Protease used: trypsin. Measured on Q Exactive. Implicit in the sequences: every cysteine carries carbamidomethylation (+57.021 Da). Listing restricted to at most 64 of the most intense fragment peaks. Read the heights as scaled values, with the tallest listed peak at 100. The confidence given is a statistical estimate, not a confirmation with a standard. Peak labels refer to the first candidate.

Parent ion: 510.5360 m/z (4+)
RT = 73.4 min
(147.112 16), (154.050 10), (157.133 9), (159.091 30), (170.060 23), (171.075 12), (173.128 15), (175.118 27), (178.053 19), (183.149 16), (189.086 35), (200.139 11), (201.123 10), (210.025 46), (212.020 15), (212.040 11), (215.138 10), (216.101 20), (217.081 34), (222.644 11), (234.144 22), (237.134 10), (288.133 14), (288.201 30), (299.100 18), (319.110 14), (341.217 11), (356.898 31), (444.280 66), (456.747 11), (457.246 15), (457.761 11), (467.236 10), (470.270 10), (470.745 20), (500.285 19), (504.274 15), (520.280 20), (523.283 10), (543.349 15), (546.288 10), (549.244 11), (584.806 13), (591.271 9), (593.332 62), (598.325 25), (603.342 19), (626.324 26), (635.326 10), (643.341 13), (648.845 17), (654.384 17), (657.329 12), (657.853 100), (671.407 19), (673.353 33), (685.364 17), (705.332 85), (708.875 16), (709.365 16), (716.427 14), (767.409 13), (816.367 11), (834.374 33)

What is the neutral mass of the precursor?
The expression (m/z − 1.00728) × 4 evaluates to 2038.115 Da.

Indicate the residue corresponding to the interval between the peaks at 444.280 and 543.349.
A residue mass of 99.068, that of valine (V), matches the observed gap of 99.069.

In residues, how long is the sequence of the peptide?
It contains 19 residues.

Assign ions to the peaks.
ion	m/z
y1 +K	147.112
y2 +S	234.144
y4 +PL	444.280
y4(2+)	222.644
y5 +V	543.349
y6 +Q	671.407
b9(2+)	470.745
b10(2+) +V	520.280
b11(2+) +E	584.806
b12(2+) +T	635.326
y6-NH3	654.384
b12-H2O(2+)	626.324

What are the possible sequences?
ASRKEN(+0.98)GPVVETVQVPLSK - good, 90%